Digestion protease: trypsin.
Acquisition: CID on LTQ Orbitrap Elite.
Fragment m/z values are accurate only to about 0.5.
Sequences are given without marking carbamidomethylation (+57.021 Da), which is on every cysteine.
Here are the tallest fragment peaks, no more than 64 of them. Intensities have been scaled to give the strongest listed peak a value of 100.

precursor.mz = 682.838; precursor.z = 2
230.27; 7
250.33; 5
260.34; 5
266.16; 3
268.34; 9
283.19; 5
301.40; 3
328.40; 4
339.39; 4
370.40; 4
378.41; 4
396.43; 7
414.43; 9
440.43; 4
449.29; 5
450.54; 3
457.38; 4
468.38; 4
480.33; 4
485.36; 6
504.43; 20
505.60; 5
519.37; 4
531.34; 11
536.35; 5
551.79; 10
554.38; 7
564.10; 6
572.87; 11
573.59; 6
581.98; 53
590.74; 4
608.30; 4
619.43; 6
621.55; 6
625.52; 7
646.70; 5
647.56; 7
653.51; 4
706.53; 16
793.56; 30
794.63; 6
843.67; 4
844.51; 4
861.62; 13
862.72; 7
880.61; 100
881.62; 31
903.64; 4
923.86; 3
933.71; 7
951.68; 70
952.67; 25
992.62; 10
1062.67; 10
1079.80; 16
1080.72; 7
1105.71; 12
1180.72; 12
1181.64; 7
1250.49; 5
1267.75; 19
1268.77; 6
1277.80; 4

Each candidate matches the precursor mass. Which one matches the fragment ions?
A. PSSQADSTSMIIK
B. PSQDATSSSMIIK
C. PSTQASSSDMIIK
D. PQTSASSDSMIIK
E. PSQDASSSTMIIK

Best fit: C
Totals of matched b and y ions: 8 for A, 9 for B, 17 for C, 14 for D and 8 for E.

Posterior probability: 99%
Fragment assignments: 260.34 y2, 504.43 y4, 619.43 y5, 706.53 y6, 793.56 y7, 880.61 y8, 951.68 y9, 1079.80 y10, 1180.72 y11, 1267.75 y12, 414.43 b4, 485.36 b5, 861.62 b9, 992.62 b10, 1105.71 b11, 933.71 y9-18, 1062.67 y10-17, 531.34 y10-18(2+), 581.98 y11-18(2+), 268.34 b3-18, 396.43 b4-18, 468.38 b5-17, 554.38 b6-18, 844.51 b9-17, 457.38 a5, 505.60 y4 isotope, 794.63 y7 isotope, 862.72 b9 isotope, 881.62 y8 isotope, 952.67 y9 isotope, 1080.72 y10 isotope, 1181.64 y11 isotope, 1268.77 y12 isotope